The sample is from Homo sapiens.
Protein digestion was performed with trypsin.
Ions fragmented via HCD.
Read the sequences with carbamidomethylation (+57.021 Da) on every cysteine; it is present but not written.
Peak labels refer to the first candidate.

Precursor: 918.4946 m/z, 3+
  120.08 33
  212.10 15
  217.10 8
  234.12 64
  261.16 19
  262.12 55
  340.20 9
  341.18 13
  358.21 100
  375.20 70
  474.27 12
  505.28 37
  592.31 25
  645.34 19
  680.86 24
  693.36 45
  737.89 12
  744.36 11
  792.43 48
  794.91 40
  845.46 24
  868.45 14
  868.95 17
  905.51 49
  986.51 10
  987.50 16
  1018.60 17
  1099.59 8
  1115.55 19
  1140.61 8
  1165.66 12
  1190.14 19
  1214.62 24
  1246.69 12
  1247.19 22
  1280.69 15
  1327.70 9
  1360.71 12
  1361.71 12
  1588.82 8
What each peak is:
| m/z | ion |
|---|---|
| 358.21 | y3 |
| 375.20 | b3 |
| 234.12 | a2 |
| 262.12 | b2 |
| 905.51 | y8 |
| 792.43 | y7 |
| 693.36 | y6 |
| 794.91 | b14²⁺ |
| 505.28 | y4 |
| 120.08 | imm F |
| 592.31 | y5 |
| 680.86 | b12²⁺ |
| 845.46 | b7 |
| 1247.19 | y22²⁺ M+1 |
| 1190.14 | y21²⁺ |
| 645.34 | b11²⁺ |
| 261.16 | y2 |
| 868.95 | b15²⁺ M+1 |
| 1018.60 | y9 |
| 212.10 | int PN |
| 1280.69 | y11 |
| 868.45 | b15²⁺ |
| 341.18 | y3-NH3 |
| 1361.71 | b12 M+1 |
| 1246.69 | y22²⁺ |
| 474.27 | b4 |
| 1360.71 | b12 |
| 1165.66 | y10 |
| 340.20 | y3-H2O |
| 1588.82 | b14 |
| 1140.61 | y20²⁺ |
ID: NFIVQSRPEFAALDFILVTSFPNK - 0.99
Modified residues: none
Formula: C130H197N31O35
Precursor mass error: +1.1 ppm
Matched intensity: 88%
Source protein: UBX domain-containing protein 2B (UBXN2B, Q14CS0)
Location: 284-307
Species: Homo sapiens
Precursor neutral mass: 2752.462 Da